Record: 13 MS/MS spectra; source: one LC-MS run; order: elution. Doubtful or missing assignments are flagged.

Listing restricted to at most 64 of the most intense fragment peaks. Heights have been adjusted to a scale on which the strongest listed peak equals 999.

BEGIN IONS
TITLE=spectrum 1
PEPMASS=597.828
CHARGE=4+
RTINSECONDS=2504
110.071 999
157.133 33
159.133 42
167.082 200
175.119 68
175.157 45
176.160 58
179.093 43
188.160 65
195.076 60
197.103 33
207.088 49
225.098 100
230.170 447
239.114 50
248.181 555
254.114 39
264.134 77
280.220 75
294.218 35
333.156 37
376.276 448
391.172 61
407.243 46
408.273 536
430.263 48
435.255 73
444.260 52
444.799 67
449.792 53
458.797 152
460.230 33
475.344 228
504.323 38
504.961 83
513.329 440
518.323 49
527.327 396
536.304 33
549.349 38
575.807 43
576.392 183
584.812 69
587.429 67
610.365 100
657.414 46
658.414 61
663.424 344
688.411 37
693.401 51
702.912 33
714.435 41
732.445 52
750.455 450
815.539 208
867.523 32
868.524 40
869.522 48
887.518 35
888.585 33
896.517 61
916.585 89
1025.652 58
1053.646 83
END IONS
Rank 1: (+229.16)-K(+229.16)IDTHPS(+79.97)PSHSSTVK(+229.16)
Posterior probability: 98%
Assigned peaks:
ion	m/z
imm(H)	110.071
SH-CO internal	197.103
SH-H2O internal	207.088
SH internal	225.098
cleaved tag	230.170
TH internal	239.114
b1++	294.218
y1	376.276
b3++	408.273
y6-H2O++	435.255
y6++	444.260
b4-H2O++	449.792
b4++	458.797
y2	475.344
b5-H2O++	518.323
b5++	527.327
y8++	536.304
y3	576.392
b1	587.429
b7-H3PO4++	610.365
y4	663.424
y5-H2O	732.445
y5	750.455
b3	815.539
y6	887.518
b4	916.585
a5	1025.652
b5	1053.646

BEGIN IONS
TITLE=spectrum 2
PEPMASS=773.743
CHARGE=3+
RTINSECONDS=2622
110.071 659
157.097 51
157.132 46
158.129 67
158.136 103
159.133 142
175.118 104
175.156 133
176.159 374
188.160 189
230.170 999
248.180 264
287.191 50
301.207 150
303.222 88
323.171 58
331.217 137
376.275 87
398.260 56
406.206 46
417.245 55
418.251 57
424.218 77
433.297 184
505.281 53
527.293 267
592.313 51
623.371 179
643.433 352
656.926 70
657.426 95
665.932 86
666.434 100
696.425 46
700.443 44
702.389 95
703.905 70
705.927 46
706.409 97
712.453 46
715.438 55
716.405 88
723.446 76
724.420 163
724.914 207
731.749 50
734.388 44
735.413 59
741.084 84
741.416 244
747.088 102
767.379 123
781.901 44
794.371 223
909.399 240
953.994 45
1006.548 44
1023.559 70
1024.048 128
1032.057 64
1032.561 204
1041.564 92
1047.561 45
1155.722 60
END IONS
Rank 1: (+229.16)-TSSSSDDSK(+229.16)RS(+79.97)PLGK(+229.16)
Posterior probability: 95%
Assigned peaks:
ion	m/z
cleaved tag	230.170
a1	303.222
b1	331.217
y1	376.275
b2	418.251
y2	433.297
b3	505.281
b4	592.313
y4	643.433
y8-H3PO4++	656.926
y8-H3PO4++ iso1	657.426
y5-H3PO4	712.453
p-H3PO4+++	741.084
b6	794.371
b7	909.399

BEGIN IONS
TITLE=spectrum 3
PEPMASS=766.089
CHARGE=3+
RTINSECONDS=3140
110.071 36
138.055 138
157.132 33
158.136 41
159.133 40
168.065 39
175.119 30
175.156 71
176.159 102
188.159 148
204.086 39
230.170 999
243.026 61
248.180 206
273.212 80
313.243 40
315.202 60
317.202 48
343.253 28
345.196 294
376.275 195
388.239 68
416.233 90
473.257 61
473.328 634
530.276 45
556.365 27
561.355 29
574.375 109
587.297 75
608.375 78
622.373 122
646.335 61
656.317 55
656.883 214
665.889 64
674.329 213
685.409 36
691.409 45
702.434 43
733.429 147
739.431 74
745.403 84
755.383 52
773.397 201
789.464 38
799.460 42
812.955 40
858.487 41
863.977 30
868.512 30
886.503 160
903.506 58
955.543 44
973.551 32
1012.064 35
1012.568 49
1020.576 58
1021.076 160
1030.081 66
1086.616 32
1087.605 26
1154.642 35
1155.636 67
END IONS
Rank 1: (+229.16)-DAGGGSVLK(+229.16)S(+79.97)PSQTPK(+229.16)
Posterior probability: 99%
Assigned peaks:
ion	m/z
cleaved tag	230.170
a1	317.202
b1	345.196
y1	376.275
a2	388.239
b2	416.233
b3	473.257
y2	473.328
b4	530.276
y3-H2O	556.365
y3	574.375
b5	587.297
b9++	622.373
a6	646.335
b6-H2O	656.317
b10-H3PO4++	656.883
b6	674.329
y4-NH3	685.409
y4	702.434
p-H3PO4+++	733.429
a7	745.403
b7-H2O	755.383
b7	773.397
y5	789.464
b13-H3PO4++	812.955
y6-H2O	868.512
y13-H2O++	903.506
y7-H3PO4	955.543

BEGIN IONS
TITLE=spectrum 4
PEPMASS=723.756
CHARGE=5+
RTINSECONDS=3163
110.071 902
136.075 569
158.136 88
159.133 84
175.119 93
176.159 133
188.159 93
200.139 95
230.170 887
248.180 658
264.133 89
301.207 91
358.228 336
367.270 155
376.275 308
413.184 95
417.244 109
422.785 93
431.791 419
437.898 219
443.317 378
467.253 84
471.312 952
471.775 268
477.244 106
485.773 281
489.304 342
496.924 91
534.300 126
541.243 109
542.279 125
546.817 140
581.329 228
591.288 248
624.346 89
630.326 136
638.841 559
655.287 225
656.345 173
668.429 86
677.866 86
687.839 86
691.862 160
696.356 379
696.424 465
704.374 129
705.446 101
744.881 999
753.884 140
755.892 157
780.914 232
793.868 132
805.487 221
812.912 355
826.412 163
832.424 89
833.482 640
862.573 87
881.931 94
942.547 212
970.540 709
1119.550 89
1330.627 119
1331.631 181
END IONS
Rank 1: (+229.16)-AGIPQHHPPM(+15.99)AQNLQYPDDS(+79.97)DDEK(+229.16)K(+229.16)
Posterior probability: 99%
Assigned peaks:
ion	m/z
imm(H)	110.071
imm(Y)	136.075
cleaved tag	230.170
b1	301.207
b2	358.228
y2++	367.270
y1	376.275
PPM(+15.99)A internal	413.184
b6++	417.244
y3-H2O++	422.785
y3++	431.791
b10+++	437.898
a3	443.317
b3	471.312
b7++	485.773
y4++	489.304
b8++	534.300
PPM(+15.99)AQ internal	541.243
b13+++	542.279
y5++	546.817
y6-H3PO4++	581.329
y7-H3PO4++	638.841
PPM(+15.99)AQN internal	655.287
b10++	656.345
a5	668.429
b11++	691.862
y8-H3PO4++	696.356
b5	696.424
y9-H3PO4++	744.881
b12++	755.892
y9++	793.868
a6	805.487
b13++	812.912
y10-H3PO4++	826.412
b6	833.482
y3	862.573
a7	942.547
b7	970.540

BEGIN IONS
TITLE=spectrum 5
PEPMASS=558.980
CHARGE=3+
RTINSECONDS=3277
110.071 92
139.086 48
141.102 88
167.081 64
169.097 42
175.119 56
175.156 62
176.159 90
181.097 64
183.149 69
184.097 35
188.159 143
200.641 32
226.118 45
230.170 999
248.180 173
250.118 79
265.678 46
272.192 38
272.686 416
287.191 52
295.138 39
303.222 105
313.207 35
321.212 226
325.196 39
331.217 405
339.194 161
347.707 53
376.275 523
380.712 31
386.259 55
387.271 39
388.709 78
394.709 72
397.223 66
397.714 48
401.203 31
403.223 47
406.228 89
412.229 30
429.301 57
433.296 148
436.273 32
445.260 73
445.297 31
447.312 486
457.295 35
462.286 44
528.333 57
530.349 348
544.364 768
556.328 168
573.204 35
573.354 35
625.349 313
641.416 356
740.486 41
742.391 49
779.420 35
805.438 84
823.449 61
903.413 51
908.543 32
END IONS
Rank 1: (+229.16)-TPQS(+79.97)PTLPPAK(+229.16)
Posterior probability: 98%
Assigned peaks:
ion	m/z
PA-CO internal	141.102
PA internal	169.097
PQ internal	226.118
cleaved tag	230.170
y3++	272.686
a1	303.222
y4++	321.212
b1	331.217
y1	376.275
y2-H2O	429.301
y2	447.312
a3	528.333
y3	544.364
b3	556.328
b4-H3PO4	625.349
y4	641.416
b6-H3PO4	823.449
b6-H2O	903.413

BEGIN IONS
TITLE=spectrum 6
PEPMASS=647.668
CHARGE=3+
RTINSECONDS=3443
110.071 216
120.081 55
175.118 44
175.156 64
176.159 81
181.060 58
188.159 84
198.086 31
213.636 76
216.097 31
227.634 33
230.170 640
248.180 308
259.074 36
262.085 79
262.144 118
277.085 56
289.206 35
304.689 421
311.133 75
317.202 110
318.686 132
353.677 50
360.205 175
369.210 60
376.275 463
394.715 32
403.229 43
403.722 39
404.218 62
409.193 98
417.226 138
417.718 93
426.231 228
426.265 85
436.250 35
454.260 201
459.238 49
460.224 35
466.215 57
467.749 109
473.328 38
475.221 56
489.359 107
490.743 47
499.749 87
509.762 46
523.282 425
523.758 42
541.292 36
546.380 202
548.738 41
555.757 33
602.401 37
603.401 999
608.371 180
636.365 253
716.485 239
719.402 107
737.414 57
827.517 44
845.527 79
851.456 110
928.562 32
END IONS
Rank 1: (+229.16)-SHS(+79.97)ITNM(+15.99)EIGGLK(+229.16)
Posterior probability: 98%
Assigned peaks:
ion	m/z
imm(H)	110.071
TN-H2O internal	198.086
TN internal	216.097
b2++	227.634
cleaved tag	230.170
M(+15.99)E-H2O internal	259.074
NM(+15.99) internal	262.085
b3-H3PO4++	262.144
M(+15.99)E internal	277.085
a1	289.206
b3++	311.133
b1	317.202
b4-H3PO4++	318.686
b5-H3PO4++	369.210
y1	376.275
b5-H2O++	409.193
b6-H3PO4++	426.231
a2	426.265
b2-H2O	436.250
b2	454.260
b6-H2O++	466.215
b6++	475.221
y2	489.359
b7-H3PO4++	499.749
b3-H3PO4	523.282
y3	546.380
b7++	548.738
y4	603.401
b4-H3PO4	636.365
y5	716.485
b5-H3PO4	737.414
y6-H2O	827.517
y6	845.527
b6-H3PO4	851.456
y7-CH4SO	928.562

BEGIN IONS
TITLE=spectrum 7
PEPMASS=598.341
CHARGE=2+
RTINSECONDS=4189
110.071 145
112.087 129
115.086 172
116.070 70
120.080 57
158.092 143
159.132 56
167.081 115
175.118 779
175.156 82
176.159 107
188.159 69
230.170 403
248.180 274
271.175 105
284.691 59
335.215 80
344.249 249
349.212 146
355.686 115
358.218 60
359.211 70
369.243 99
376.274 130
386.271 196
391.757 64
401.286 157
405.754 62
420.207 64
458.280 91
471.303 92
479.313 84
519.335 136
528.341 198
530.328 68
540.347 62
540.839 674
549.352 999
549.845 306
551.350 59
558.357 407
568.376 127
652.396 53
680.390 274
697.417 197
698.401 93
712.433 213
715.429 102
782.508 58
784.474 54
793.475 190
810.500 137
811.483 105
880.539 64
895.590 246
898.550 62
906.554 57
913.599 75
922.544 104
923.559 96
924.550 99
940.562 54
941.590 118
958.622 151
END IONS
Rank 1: (+229.16)-RLS(+79.97)ELLR
Posterior probability: 99%
Assigned peaks:
ion	m/z
imm(R-NH3)	112.087
y1-NH3	158.092
y1	175.118
cleaved tag	230.170
y2-NH3	271.175
b4-H3PO4++	349.212
b1	386.271
y3	401.286
b5-H3PO4++	405.754
y4	530.328
p-H3PO4++	549.352
b3-H3PO4	568.376
b4-H3PO4	697.417
y6-H3PO4	712.433
b5-H3PO4	810.500

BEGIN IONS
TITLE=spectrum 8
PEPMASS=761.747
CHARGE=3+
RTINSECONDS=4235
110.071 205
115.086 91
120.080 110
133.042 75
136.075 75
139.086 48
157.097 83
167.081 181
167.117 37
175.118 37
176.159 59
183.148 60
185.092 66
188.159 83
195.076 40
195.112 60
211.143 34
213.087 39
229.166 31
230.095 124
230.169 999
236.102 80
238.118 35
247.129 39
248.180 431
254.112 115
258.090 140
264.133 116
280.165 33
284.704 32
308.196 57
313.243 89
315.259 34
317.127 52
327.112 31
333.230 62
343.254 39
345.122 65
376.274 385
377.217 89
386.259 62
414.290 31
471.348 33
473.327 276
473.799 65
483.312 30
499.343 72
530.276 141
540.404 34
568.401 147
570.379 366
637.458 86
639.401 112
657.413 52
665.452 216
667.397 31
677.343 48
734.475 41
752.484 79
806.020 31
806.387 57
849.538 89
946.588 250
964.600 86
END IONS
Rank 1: (+42.01)-TSPC(+57.02)SPPLK(+229.16)PPIS(+79.97)PPK(+229.16)
Posterior probability: 98%
Assigned peaks:
ion	m/z
imm(C(cam))	133.042
b2-H2O	213.087
cleaved tag	230.169
PPL internal	308.196
SPC(+57.02)-H2O internal	327.112
SPC(+57.02) internal	345.122
y1	376.274
y2	473.327
y7-H3PO4++	473.799
PLK(+229.16) internal	568.401
y3	570.379
y4-H3PO4	639.401
PPLK(+229.16) internal	665.452
y5-H3PO4	752.484
y11-H3PO4++	806.020
y6-H3PO4	849.538
y7-H3PO4	946.588

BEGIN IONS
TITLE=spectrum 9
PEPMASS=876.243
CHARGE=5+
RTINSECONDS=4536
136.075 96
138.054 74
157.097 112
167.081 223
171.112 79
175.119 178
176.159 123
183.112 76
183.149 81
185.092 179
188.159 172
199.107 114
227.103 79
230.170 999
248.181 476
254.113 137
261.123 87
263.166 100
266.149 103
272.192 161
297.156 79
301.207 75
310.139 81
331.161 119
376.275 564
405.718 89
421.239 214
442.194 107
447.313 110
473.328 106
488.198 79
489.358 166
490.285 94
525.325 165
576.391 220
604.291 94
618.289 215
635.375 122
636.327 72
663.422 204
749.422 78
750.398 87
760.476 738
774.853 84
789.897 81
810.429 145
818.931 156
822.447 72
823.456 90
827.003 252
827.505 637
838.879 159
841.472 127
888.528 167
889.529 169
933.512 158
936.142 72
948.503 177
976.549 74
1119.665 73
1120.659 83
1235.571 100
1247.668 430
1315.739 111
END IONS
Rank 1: (+229.16)-SEGRIS(+79.97)PK(+229.16)SDIT(+79.97)DTGLAQSNNLQVPSSSEPSSLK(+229.16)
Posterior probability: 20%
Also possible: (+229.16)-SEGRIS(+79.97)PK(+229.16)SDITDT(+79.97)GLAQSNNLQVPSSSEPSSLK(+229.16), 20%; (+229.16)-SEGRIS(+79.97)PK(+229.16)SDITDTGLAQS(+79.97)NNLQVPSSSEPSSLK(+229.16), 15%; (+229.16)-S(+79.97)EGRISPK(+229.16)SDIT(+79.97)DTGLAQSNNLQVPSSSEPSSLK(+229.16), 10%
Too few site-determining ions to place the modification firmly.
Assigned peaks for the leading candidate:
ion	m/z
cleaved tag	230.170
y1	376.275
b6-H3PO4++	421.239
PSSSE internal	488.198
y2	489.358
y3	576.391
y4	663.422
b10-H3PO4++	749.422
y5	760.476
b10-NH3++	789.897
b6-H3PO4	841.472
y7	976.549
y10	1247.668

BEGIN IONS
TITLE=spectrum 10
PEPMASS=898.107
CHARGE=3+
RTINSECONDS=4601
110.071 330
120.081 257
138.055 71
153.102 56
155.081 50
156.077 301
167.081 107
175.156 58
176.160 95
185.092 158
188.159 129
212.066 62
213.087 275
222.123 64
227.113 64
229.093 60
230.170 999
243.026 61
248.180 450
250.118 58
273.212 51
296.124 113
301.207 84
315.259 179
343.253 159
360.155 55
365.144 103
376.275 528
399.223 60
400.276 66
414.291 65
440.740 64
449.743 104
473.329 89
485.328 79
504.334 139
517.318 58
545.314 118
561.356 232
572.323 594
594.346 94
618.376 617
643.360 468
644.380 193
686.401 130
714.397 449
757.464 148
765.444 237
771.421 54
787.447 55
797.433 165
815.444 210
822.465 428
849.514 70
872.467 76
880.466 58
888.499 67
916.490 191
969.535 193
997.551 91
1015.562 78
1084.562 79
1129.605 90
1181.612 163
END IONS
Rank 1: (+229.16)-IGGDAATTVNNST(+79.97)PDFGFGGQK(+229.16)
Posterior probability: 70%
Also possible: (+229.16)-IGGDAATTVNNS(+79.97)TPDFGFGGQK(+229.16), 25%
Too few site-determining ions to place the modification firmly.
Assigned peaks for the leading candidate:
ion	m/z
imm(F)	120.081
PD-CO internal	185.092
PD internal	213.087
NN internal	229.093
cleaved tag	230.170
a1	315.259
b1	343.253
PDF internal	360.155
y1	376.275
b2	400.276
y2	504.334
y3	561.356
b4	572.323
y4	618.376
b5	643.360
a6	686.401
b6	714.397
y5	765.444
a7	787.447
b7-H2O	797.433
b7	815.444
y6	822.465
a8	888.499
b8	916.490
y7	969.535
b9-H2O	997.551
b9	1015.562
y8	1084.562
b10	1129.605
y9	1181.612

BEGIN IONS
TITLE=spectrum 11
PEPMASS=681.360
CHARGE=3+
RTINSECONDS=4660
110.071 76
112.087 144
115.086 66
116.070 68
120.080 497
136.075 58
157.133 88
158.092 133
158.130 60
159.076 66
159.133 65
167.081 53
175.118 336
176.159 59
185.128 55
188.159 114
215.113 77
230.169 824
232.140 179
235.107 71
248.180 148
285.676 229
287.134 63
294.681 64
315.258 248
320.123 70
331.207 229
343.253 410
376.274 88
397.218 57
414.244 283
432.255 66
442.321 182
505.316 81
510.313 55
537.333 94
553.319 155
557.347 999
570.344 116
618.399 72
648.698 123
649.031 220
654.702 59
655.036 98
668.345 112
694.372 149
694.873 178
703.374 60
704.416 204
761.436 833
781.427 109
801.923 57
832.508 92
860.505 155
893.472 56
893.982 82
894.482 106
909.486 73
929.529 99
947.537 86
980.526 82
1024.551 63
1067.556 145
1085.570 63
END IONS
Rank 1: (+229.16)-LVDFGVSAQLDRT(+79.97)VGR
Posterior probability: 95%
Assigned peaks:
ion	m/z
imm(R-NH3)	112.087
imm(F)	120.080
y1-NH3	158.092
SA internal	159.076
y1	175.118
y2-NH3	215.113
cleaved tag	230.169
y2	232.140
y5-H3PO4++	285.676
SAQ internal	287.134
a1	315.258
DFG internal	320.123
y3	331.207
b1	343.253
y4-H3PO4	414.244
b2	442.321
b3	557.347
y5-H3PO4	570.344
p-H3PO4+++	648.698
p-H3PO4+++ iso1	649.031
y13-H3PO4++	694.372
y13-H3PO4++ iso1	694.873
b4	704.416
b5	761.436
a6	832.508
b6	860.505
b7-H2O	929.529
b7	947.537

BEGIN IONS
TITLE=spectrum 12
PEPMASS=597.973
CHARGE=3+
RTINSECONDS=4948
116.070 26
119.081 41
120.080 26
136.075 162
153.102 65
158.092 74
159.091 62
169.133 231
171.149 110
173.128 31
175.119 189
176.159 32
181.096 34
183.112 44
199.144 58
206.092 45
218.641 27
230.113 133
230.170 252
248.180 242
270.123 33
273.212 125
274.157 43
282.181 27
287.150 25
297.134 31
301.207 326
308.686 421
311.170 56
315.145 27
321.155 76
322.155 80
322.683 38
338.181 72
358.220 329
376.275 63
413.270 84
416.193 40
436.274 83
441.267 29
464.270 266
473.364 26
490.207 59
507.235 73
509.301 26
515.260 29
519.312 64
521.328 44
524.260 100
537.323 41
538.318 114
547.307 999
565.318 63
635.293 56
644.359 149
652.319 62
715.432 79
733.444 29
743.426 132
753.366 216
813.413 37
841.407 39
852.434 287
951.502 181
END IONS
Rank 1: (+229.16)-AYT(+79.97)PVVVTQWYR
Posterior probability: 99%
Assigned peaks:
ion	m/z
imm(Y)	136.075
y1-NH3	158.092
imm(W)	159.091
VV-CO internal	171.149
y1	175.119
VV internal	199.144
TQ internal	230.113
cleaved tag	230.170
a1	273.212
QW-CO internal	287.150
b1	301.207
QW internal	315.145
y2-NH3	321.155
y2	338.181
TQW internal	416.193
a2	436.274
b2	464.270
y3-NH3	507.235
VTQW internal	515.260
y3	524.260
b3-H3PO4	547.307
p-H3PO4+++	565.318
y4-NH3	635.293
b4-H3PO4	644.359
y4	652.319
b5-H3PO4	743.426
y5	753.366
a5	813.413
b5	841.407
y6	852.434
y7	951.502

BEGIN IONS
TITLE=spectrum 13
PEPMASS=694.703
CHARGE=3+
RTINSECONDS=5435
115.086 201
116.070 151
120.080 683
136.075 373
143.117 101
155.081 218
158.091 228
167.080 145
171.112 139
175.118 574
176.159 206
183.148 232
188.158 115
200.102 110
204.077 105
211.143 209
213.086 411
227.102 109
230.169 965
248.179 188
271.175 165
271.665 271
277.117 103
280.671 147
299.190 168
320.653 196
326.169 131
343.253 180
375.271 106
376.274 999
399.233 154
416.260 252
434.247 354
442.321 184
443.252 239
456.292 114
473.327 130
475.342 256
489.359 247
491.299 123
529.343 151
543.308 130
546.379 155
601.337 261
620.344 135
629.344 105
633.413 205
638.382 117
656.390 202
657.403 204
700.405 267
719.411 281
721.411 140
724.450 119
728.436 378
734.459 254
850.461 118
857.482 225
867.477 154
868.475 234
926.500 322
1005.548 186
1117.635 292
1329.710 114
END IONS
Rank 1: (+229.16)-S(+79.97)SRLPDIFEAQIAGLR
Posterior probability: 75%
Also possible: (+229.16)-SS(+79.97)RLPDIFEAQIAGLR, 25%
Too few site-determining ions to place the modification firmly.
Assigned peaks for the leading candidate:
ion	m/z
imm(F)	120.080
y1-NH3	158.091
y1	175.118
cleaved tag	230.169
y2-NH3	271.175
b3-H3PO4++	271.665
b3++	320.653
LPD internal	326.169
y4-NH3	399.233
y4	416.260
b6-H3PO4++	434.247
y5	529.343
y6	657.403
y7	728.436
y8	857.482
b6-H3PO4	867.477
y10	1117.635
y12	1329.710

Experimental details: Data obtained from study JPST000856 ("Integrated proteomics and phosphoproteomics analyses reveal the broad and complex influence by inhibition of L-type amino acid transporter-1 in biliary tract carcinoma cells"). Origin (species): Homo sapiens. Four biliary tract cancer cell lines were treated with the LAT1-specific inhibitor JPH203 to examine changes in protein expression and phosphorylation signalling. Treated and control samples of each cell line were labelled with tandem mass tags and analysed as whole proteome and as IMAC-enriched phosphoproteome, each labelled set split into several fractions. Recorded for this sample: strain: KKU-213; material: biliary tract cancer cells; extract: IMAC phosphopeptide enrichment. The proteins had been digested by trypsin. Instrument for these spectra: Q Exactive.